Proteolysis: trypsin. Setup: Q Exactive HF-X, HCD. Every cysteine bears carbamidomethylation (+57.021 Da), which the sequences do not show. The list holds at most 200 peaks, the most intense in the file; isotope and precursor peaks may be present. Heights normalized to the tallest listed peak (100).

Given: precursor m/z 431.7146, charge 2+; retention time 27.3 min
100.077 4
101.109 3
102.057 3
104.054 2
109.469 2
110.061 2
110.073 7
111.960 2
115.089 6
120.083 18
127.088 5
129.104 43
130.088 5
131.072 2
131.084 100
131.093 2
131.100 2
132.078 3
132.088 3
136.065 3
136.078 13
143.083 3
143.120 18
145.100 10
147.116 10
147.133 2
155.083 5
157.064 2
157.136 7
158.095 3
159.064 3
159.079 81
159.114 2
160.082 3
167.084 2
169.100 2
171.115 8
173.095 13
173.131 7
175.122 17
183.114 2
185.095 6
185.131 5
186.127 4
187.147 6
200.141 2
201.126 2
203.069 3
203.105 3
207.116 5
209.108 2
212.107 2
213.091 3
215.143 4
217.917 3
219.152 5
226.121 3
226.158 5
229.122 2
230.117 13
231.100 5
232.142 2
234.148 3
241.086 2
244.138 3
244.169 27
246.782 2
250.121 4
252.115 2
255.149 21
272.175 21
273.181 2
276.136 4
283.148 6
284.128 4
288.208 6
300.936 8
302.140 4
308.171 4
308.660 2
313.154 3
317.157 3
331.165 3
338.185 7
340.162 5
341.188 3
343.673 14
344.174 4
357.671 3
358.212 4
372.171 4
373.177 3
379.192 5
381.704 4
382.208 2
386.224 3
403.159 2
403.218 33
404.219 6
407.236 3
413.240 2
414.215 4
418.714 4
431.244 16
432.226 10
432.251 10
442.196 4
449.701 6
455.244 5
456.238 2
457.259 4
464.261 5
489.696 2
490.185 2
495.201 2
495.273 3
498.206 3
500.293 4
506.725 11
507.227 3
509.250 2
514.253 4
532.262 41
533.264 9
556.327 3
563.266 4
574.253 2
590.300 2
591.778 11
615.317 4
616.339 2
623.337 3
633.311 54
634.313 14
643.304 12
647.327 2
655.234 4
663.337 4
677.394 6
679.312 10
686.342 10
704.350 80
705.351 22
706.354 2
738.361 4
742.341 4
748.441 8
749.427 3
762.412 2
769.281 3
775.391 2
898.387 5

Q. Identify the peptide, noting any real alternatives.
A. SAATEMPR - very high, 99%

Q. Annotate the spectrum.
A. 102.057 [immonium E], 104.054 [immonium M], 115.089 [internal AA-CO], 131.084 [a2], 143.083 [internal AA], 145.100 [internal AT-CO], 155.083 [internal AT-H2O], 158.095 [y1-NH3], 159.079 [b2], 160.082 [b2 isotope], 173.095 [internal AT], 175.122 [y1], 203.105 [internal TE-CO], 212.107 [b3-H2O], 213.091 [internal TE-H2O], 230.117 [b3], 231.100 [internal TE], 255.149 [y2-NH3], 272.175 [y2], 273.181 [y2 isotope], 284.128 [internal ATE-H2O], 302.140 [internal ATE], 313.154 [b4-H2O], 317.157 [y5++], 331.165 [b4], 343.673 [y6-H2O++], 344.174 [y6-H2O++ isotope], 373.177 [internal AATE], 379.192 [y7-H2O++], 403.218 [y3], 404.219 [y3 isotope], 442.196 [b5-H2O], 514.253 [y4-H2O], 532.262 [y4], 533.264 [y4 isotope], 633.311 [y5], 634.313 [y5 isotope], 686.342 [y6-H2O], 704.350 [y6], 705.351 [y6 isotope], 706.354 [y6 2nd isotope], 775.391 [y7]
Likely co-fragmented peptide: IGLNCDQHNPK (3+), giving 147.116 [y1], 171.115 [b2], 244.169 [y2], 358.212 [y3], 495.273 [y4], 623.337 [y5], 738.361 [y6]